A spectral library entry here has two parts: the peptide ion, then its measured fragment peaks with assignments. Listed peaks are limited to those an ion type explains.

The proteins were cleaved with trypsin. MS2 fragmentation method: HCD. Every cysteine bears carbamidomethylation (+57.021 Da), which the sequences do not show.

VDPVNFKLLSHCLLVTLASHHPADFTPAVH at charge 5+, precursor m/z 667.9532
255.143;30 <y2>
268.164;13 <int PAV>
284.122;10 <int PAD>
296.133;8 <int ASH>
311.169;28 <int PVN>
326.179;8 <y3>
423.231;100 <y4>
433.191;9 <int ASHH>
458.238;11 <int PVNF>
477.736;15 <y9²⁺>
524.279;13 <y5>
546.270;15 <y10²⁺>
614.796;9 <y11²⁺>
658.308;11 <y12²⁺>
658.815;13 <y12²⁺+i>
671.349;15 <y6>
693.827;32 <y13²⁺>
750.368;23 <y14²⁺>
762.416;15 <b13²⁺>
786.369;12 <y7>
800.888;33 <y15²⁺>
801.397;38 <y15²⁺+i>
810.419;9 <b14-NH3²⁺>
857.425;8 <y8>
910.490;8 <b16-NH3²⁺>
913.498;8 <b8>
936.455;14 <y9-H2O>
954.463;78 <y9>
1091.522;12 <y10>
Conf.: 99%